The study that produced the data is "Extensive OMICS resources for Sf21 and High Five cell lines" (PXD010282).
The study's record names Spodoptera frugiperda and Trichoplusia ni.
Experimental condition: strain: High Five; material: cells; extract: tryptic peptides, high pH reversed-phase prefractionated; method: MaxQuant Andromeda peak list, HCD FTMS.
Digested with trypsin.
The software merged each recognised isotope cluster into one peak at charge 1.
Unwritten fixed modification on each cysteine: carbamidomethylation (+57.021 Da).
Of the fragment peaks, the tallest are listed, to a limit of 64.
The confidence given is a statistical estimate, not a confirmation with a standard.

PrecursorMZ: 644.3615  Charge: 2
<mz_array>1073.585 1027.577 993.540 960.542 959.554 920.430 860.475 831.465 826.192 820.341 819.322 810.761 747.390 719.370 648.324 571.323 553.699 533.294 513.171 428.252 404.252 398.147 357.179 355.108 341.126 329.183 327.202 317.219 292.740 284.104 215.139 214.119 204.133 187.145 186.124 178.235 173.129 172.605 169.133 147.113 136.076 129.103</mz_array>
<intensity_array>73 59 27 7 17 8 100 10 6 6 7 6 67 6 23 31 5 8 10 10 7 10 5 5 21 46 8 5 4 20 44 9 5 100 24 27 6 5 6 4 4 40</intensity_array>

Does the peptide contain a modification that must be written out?
None to report.

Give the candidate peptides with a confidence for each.
TLNVIVDESLGK
Est. probability: 0.99
Also possible: -

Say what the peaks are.
mz,ion
129.10,y1-H2O
147.11,y1
186.12,y2-H2O
187.15,a2
204.13,y2
214.12,internal-NV
215.14,b2
317.22,y3
327.20,internal-LNV
329.18,b3
404.25,y4
428.25,b4
533.29,y5
648.32,y6
747.39,y7
860.48,y8
1073.59,y10